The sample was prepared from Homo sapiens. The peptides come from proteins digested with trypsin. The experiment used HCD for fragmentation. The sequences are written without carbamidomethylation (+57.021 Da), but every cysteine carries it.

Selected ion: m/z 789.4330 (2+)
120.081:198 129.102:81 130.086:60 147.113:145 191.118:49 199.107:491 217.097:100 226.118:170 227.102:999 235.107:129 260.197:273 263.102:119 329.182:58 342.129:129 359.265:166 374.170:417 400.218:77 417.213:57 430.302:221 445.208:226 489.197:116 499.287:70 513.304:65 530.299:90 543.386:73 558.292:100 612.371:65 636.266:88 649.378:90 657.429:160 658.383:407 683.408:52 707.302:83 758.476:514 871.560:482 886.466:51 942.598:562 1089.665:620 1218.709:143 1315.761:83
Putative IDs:
1. FDPQ[+0.9840]FALTNIAVLK (confidence 0.99)
PTMs: deamidation on Q4 | Chemical formula: C75H116N16O21 | Matched intensity: 90% | Bond coverage: 12 of 13 | Organism: Homo sapiens | Residues the ladder does not order: F1-D2
Assigned peaks:
120.081 198 F immonium
129.102 81 y_1-H2O
130.086 60 y_1-NH3
147.113 145 y_1
191.118 49 n/a
199.107 491 int(PQ[+0.9840]-CO)
217.097 100 n/a
226.118 170 n/a
227.102 999 int(PQ[+0.9840])
235.107 129 a_2
260.197 273 y_2
263.102 119 b_2
329.182 58 int(LTN)
342.129 129 int(DPQ[+0.9840])
359.265 166 y_3
374.170 417 int(PQ[+0.9840]F)
400.218 77 int(ALTN)
417.213 57 n/a
430.302 221 y_4
445.208 226 int(PQ[+0.9840]FA)
489.197 116 b_4
499.287 70 n/a
513.304 65 n/a
530.299 90 n/a
543.386 73 y_5
558.292 100 int(PQ[+0.9840]FAL)
612.371 65 n/a
636.266 88 b_5
649.378 90 y_12-H2O^2
657.429 160 y_6
658.383 407 y_12^2
683.408 52 n/a
707.302 83 b_6
758.476 514 y_7
871.560 482 y_8
886.466 51 n/a
942.598 562 y_9
1089.665 620 y_10
1218.709 143 y_11
1315.761 83 y_12